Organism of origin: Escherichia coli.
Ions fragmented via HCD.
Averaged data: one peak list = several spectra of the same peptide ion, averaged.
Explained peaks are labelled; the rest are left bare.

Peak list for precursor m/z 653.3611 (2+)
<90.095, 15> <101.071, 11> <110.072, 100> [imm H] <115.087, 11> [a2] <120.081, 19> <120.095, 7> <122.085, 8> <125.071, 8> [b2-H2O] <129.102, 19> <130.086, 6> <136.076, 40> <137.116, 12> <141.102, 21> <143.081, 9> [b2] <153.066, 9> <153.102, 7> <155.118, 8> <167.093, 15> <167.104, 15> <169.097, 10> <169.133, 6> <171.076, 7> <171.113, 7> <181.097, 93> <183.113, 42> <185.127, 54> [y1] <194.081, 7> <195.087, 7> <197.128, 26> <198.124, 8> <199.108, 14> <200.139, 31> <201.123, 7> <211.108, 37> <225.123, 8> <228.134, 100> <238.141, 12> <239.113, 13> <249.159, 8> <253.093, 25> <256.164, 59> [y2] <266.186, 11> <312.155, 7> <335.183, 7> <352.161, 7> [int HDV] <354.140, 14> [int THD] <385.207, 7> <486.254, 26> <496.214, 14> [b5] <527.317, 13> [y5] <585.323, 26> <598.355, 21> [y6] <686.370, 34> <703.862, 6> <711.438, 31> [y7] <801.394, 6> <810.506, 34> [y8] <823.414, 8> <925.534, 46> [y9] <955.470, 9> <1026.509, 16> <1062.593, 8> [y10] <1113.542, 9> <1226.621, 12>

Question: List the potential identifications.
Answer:
1. AATHDVLAGLTAR[Label:13C(6)15N(4)], very high, 99%